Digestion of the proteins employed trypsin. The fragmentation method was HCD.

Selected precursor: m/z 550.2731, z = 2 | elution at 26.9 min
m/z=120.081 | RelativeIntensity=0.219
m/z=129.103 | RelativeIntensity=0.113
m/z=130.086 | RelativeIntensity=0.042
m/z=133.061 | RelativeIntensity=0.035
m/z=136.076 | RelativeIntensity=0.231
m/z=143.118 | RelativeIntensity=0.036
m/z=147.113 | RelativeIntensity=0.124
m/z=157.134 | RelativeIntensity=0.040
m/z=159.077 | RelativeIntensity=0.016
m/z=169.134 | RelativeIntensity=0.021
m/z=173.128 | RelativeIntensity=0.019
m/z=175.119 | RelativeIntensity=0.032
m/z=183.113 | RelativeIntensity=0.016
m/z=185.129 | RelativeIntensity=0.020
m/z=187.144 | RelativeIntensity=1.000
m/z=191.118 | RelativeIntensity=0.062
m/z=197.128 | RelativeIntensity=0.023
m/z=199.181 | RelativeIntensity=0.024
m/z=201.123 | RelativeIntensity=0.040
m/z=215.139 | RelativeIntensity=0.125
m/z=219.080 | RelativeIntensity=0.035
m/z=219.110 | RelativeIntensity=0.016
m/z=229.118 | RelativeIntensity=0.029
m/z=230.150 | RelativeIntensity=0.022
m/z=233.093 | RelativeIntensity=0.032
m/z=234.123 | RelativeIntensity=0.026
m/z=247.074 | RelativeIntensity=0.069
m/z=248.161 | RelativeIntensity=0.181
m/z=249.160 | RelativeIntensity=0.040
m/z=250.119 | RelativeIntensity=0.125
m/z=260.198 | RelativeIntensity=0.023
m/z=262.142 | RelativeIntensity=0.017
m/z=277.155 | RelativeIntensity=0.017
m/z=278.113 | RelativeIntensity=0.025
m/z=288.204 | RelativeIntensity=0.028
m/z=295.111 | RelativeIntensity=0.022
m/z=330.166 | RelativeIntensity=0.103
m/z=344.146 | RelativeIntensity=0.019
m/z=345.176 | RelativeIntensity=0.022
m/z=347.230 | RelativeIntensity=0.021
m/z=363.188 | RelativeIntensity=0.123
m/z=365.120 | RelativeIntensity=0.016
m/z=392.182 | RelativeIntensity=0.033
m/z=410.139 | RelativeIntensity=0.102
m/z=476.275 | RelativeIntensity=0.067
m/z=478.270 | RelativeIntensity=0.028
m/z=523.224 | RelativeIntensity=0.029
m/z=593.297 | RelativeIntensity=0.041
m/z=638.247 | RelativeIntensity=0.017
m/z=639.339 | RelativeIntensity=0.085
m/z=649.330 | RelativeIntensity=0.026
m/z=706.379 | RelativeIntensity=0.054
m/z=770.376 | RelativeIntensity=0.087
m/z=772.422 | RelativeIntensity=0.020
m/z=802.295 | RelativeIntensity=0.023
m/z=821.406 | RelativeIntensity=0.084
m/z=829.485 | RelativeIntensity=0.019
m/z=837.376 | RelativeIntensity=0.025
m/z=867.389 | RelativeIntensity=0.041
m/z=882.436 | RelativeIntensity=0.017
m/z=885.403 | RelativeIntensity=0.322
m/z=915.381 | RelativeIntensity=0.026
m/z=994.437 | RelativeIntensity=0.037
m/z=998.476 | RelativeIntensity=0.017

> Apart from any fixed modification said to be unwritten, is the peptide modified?
No modification to report.

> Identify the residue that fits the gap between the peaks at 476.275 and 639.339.
The interval measures 163.064 and matches tyrosine (Y), residue mass 163.063.

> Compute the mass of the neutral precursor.
Subtract 1.00728 from the m/z and multiply the result by 2: 1098.532 Da.

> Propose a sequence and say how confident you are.
TLDMYIDTK (99%)

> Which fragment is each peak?
y1 at 147.113, y2 at 248.161, y3 at 363.188, y4 at 476.275, y5 at 639.339, y6 at 770.376, y7 at 885.403, b2 at 215.139, b3 at 330.166, y1-18 at 129.103, y1-17 at 130.086, y2-18 at 230.150, y3-18 at 345.176, y7-18 at 867.389, b2-18 at 197.128, a2 at 187.144, internal-LD-28 at 201.123, internal-DM-28 at 219.080, internal-LD at 229.118, internal-DM at 247.074, internal-YI-28 at 249.160, internal-YI at 277.155, internal-MY at 295.111, internal-YID at 392.182, internal-DMY at 410.139, internal-LDMY at 523.224, imm Y at 136.076